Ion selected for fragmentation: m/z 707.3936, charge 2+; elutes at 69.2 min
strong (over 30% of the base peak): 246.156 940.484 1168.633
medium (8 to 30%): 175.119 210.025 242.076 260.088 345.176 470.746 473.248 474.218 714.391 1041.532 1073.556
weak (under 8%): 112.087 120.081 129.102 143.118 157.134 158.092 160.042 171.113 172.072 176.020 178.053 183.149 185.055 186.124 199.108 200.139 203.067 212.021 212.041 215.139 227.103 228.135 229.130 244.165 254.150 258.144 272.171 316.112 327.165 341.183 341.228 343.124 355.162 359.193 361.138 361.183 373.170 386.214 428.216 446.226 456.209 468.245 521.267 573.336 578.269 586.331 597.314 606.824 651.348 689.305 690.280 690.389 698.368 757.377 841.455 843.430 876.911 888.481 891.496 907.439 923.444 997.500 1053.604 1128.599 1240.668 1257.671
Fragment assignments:
m/z 175.119: y1 +R
m/z 246.156: y2 +A
m/z 361.183: y3 +D
m/z 573.336: y5 +VL
m/z 888.481: y8 +SVE
m/z 1073.556: y10 +GQ
m/z 341.228: b3 +ALR
m/z 841.455: b8
m/z 1053.604: b10 +VL
m/z 1168.633: b11 +D
m/z 158.092: y1-NH3
m/z 229.130: y2-NH3
m/z 606.824: y11-NH3 2+
m/z 157.134: a2
m/z 112.087: Imm-R-NH3
Putative IDs:
1. ALRGQSVEVLDAR	0.99
Chemical formula: C59H104N20O20 | Calculated monoisotopic mass: 1412.7736 Da | Mass error: -0.7 ppm | Share of listed intensity explained: 34% | Bond coverage: 6 of 12 | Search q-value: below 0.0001 | Organism: Pseudomonas aeruginosa | Measured neutral mass: 1412.773 Da | Order not fixed by the main ion series: A1-R3, G4-Q5, S6-E8, V9-L10
Probable second peptide in the scan: DSGLTPEQISNPR (2+), giving b2 203.067, b3 260.088, y2 272.171, b4 373.170, y3 386.214, y4 473.248, b5 474.218, y5 586.331, y6 714.391, y7 843.430, y8 940.484, y9 1041.532

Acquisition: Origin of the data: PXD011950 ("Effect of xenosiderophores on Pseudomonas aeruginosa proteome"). In terms of species, the sample is from Pseudomonas aeruginosa PAO1. Cells lysed by sonication; protein precipitated with ammonium acetate in methanol, reduced, alkylated and digested with trypsin; nanoLC-MS/MS on an EASY-nLC 1000 with a Q Exactive Plus, label-free shotgun proteomics. Sample conditions: strain: PAO1; material: cell lysate; medium: iron-starvation medium. Proteins were cut into peptides with trypsin.